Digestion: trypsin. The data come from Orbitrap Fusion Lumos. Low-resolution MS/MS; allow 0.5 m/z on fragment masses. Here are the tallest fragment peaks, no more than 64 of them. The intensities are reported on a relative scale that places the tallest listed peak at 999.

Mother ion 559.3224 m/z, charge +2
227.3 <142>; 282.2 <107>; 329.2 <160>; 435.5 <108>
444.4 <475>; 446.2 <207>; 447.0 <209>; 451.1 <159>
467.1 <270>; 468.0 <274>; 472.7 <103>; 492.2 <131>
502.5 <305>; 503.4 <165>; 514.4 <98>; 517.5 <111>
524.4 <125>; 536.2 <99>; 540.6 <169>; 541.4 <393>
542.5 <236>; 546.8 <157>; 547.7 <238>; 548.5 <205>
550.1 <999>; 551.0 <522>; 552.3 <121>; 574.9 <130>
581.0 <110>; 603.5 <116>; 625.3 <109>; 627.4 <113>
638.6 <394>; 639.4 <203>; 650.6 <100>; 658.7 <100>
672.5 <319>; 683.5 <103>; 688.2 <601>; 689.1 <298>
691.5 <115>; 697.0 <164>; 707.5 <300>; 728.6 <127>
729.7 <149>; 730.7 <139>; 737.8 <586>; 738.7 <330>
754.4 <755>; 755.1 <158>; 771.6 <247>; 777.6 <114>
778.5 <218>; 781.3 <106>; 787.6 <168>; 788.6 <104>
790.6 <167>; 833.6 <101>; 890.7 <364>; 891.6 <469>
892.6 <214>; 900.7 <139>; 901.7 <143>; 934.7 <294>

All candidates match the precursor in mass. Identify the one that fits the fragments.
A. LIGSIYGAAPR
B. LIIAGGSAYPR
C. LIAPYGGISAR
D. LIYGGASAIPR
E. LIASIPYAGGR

B - LIIAGGSAYPR. The counts of b and y ions that match are 4 for A, 10 for B, 6 for C, 7 for D and 4 for E.

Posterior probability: 0.98
Annotation: 227.3: b2, 435.5: y3, 550.1: precursor-H2O++, 650.6: y6, 683.5: b8, 707.5: y7, 778.5: y8, 891.6: y9, 892.6: y9 isotope